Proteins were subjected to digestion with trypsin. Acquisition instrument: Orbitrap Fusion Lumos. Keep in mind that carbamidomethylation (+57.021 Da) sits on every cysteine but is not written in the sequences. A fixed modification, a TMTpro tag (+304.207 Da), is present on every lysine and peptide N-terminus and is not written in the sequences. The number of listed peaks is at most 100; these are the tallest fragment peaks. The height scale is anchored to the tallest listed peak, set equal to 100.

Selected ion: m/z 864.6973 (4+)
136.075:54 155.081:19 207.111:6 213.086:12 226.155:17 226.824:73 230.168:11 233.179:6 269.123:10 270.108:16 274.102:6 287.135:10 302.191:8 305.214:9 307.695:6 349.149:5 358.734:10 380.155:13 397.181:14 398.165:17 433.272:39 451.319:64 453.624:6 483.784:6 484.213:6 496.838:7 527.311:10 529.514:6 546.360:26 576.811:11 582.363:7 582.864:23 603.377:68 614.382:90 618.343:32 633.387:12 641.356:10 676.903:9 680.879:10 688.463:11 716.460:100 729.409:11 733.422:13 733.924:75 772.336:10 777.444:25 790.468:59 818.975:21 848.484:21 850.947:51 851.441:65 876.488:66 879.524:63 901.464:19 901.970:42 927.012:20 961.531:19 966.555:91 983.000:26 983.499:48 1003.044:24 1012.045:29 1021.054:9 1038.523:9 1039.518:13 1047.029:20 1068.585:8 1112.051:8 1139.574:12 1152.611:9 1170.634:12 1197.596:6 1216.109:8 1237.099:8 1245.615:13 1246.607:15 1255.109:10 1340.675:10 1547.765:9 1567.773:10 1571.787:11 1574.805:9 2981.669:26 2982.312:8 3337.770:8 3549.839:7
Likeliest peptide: QIGIYSPN(deam)GQQYTPQDREQVAYYK (highly likely)
Molecular formula: C143[13C]14H237N35[15N]4O48 | Calculated mass: 3454.7654 Da | Error: -1.5 ppm | Share of listed intensity explained: 53% | Precursor neutral mass: 3454.760 Da | Order not fixed by the main ion series: P7-N8, G9-Q10, P14-D16, R17-Q19
Peak identities:
451.32,y1
614.38,y2
307.70,y2^2
777.44,y3
848.48,y4
680.88,y8^2
850.95,y11^2
901.46,y12^2
983.00,y13^2
1047.03,y14^2
1139.57,y16^2
1245.62,y18^2
433.27,b1
546.36,b2
603.38,b3
716.46,b4
879.52,b5
966.56,b6
1255.11,b19^2
1038.52,y14-NH3^2
1237.10,y18-NH3^2
1246.61,b19-NH3^2
688.46,a4
213.09,int(PN(deam))
270.11,int(PN(deam)G)
398.17,int(PN(deam)GQ)
136.08,Imm-Y
305.21,whole tag
851.44,y11^2+i
983.50,y13^2+i